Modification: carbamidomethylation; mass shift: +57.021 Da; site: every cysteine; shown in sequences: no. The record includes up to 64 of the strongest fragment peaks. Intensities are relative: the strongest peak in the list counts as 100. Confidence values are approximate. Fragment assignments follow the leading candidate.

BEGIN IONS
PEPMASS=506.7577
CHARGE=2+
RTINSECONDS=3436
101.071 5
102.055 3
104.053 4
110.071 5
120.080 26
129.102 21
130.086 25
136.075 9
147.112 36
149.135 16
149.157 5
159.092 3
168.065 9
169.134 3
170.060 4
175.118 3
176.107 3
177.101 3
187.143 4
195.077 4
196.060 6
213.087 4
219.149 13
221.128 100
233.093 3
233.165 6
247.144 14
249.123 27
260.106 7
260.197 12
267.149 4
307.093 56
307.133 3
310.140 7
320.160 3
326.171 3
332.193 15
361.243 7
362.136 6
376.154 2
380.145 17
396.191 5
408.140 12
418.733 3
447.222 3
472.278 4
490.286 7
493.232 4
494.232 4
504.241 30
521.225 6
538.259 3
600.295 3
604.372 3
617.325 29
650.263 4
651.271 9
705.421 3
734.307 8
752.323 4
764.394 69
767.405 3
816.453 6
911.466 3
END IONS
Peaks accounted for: 147.112 y1 +K | 332.193 y3 +GQ | 447.222 y4 +D | 504.241 y5 +G | 617.325 y6 +L | 764.394 y7 +F | 911.466 y8 +F | 249.123 b2 +TF | 396.191 b3 +F | 129.102 y1-18 | 130.086 y1-17 | 600.295 y6-17 | 221.128 a2 | 101.071 imm(Q) | 120.080 imm(F)
Proposed peptides:
* TFFLGDGQK (prob. 0.99)
PTMs: none
Error: -1.7 ppm
Share of listed intensity explained: 54%
Bonds covered: 7 of 8
Taxon: Homo sapiens
Neutral mass: 1011.501 Da
Order not shown by the fragments: G7-Q8

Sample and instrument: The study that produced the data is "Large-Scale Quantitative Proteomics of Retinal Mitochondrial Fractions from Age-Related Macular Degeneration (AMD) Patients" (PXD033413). The sample originates from Homo sapiens. Sample details: material: retinal pigment epithelium, organelle-enriched fraction; clinical group: early AMD (Minnesota Grading System stage 2). Enzymatic digestion was performed using trypsin. Which instrument? Orbitrap Fusion Lumos.